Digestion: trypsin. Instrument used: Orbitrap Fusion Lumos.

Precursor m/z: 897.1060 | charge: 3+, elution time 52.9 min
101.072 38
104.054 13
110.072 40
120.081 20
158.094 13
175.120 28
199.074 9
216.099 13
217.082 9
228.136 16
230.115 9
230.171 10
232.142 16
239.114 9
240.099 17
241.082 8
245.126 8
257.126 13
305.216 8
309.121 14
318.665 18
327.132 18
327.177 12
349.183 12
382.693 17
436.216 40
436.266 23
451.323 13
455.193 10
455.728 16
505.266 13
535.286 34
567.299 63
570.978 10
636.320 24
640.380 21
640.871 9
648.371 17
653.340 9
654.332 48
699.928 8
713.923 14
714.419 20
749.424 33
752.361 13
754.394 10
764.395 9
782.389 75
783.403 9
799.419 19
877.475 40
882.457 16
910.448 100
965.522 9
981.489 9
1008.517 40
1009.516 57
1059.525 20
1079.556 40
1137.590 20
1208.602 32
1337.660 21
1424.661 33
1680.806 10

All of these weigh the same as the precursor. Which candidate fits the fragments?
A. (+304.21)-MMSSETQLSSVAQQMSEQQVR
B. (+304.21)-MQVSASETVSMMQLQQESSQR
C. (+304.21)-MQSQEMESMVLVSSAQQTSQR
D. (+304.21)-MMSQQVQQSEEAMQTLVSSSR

Answer: D

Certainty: 99%
Interpreted peaks: y1 175.120, y3 349.183, y4 436.216, y5 535.286, y6 648.371, y7 749.424, y8 877.475, y9 1008.517, y10 1079.556, y11 1208.602, y12 1337.660, y13 1424.661, y15 1680.806, b2 567.299, b3 654.332, b4 782.389, b5 910.448, b6 1009.516, b7 1137.590, y1-NH3 158.094, y2-NH3 245.126, b3-H2O 636.320, a4 754.394, a5 882.457, internal SE-H2O 199.074, internal SQ 216.099, internal SE 217.082, internal QV 228.136, internal QT 230.115, internal QQ 257.126, imm Q 101.072, imm M 104.054, intact tag 305.216